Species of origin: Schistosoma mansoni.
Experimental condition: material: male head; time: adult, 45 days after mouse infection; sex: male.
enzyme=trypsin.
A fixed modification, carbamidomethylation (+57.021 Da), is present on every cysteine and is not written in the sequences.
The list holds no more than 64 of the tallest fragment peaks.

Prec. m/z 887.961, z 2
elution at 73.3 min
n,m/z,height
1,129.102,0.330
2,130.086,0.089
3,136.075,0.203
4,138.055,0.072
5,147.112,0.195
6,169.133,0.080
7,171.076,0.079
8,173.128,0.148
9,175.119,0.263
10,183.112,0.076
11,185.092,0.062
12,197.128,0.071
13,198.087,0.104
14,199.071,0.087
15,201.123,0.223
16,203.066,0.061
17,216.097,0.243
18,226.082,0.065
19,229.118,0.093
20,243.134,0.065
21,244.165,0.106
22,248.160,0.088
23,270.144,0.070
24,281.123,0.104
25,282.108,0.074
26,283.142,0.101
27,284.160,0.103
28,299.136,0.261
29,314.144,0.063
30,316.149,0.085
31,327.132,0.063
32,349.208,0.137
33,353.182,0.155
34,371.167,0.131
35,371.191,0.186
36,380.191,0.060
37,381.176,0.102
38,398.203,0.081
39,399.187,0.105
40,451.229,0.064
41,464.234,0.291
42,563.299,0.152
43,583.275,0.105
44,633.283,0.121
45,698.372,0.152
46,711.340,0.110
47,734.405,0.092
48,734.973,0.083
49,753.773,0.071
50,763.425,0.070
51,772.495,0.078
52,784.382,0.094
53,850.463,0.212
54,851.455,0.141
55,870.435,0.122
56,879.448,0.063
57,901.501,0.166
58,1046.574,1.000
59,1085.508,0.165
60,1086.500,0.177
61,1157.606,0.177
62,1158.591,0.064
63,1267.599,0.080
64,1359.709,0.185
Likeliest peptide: QSTVGQQPVSSLVDTTK, probability 99%
Modified residues: none | Molecular formula: C74H127N21O29 | Calculated mass: 1773.9109 Da | Bonds covered: 9 of 16 | Precursor neutral mass: 1773.907 Da | Order taken from the database: Q1-S2, T3-V4, G5-Q7, P8-S10, S11-L12
Fragment matches: [(129.102, "y1-H2O"), (130.086, "y1-NH3"), (147.112, "y1"), (169.133, "internal PV-CO"), (173.128, "internal TV-CO"), (183.112, "internal TV-H2O"), (197.128, "internal PV"), (198.087, "b2-H2O"), (199.071, "b2-NH3"), (201.123, "internal TV"), (216.097, "b2"), (248.160, "y2"), (284.160, "internal PVS"), (299.136, "b3-H2O"), (314.144, "internal GQQ"), (316.149, "internal VDT"), (349.208, "y3"), (371.191, "internal PVSS"), (398.203, "b4-H2O"), (399.187, "b4-NH3"), (464.234, "y4"), (563.299, "y5"), (711.340, "b7-H2O"), (763.425, "y7"), (879.448, "precursor-NH3++"), (1046.574, "y10"), (1157.606, "y11-NH3"), (1359.709, "y13")]